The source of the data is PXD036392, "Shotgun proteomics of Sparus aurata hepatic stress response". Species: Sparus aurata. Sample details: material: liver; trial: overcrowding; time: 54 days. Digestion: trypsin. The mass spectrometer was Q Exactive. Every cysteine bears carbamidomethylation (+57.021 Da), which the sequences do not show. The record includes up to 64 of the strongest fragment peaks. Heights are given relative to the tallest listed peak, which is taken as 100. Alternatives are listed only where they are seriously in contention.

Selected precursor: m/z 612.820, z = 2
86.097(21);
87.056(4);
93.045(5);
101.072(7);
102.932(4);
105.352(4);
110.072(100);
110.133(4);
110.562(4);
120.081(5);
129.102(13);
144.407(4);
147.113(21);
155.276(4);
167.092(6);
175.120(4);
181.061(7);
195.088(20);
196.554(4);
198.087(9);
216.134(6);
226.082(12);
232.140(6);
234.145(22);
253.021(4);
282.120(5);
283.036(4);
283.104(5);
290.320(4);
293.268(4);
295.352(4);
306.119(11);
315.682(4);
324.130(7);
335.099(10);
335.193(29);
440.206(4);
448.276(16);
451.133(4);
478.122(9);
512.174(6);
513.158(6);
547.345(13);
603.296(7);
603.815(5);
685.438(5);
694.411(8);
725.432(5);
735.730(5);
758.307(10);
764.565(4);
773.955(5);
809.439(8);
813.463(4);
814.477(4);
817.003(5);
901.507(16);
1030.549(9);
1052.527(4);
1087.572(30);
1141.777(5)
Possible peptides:
* HGESELNLIGR (confidence 0.80)
* HGESELNLLGR (confidence 0.20)
Mass alone cannot separate the I and L versions.
Measured neutral mass: 1223.625 Da
Fragment matches (first sequence): [(110.072, "Imm-H"), (1087.572, "y10+"), (86.097, "Imm-L/I"), (195.088, "b2+"), (901.507, "y8+"), (306.119, "b3-H2O+"), (1030.549, "y9+"), (324.130, "b3+"), (232.140, "y2+"), (167.092, "a2+"), (685.438, "y6+"), (603.815, "p-H2O++"), (87.056, "Imm-N"), (814.477, "y7+"), (175.120, "y1+")]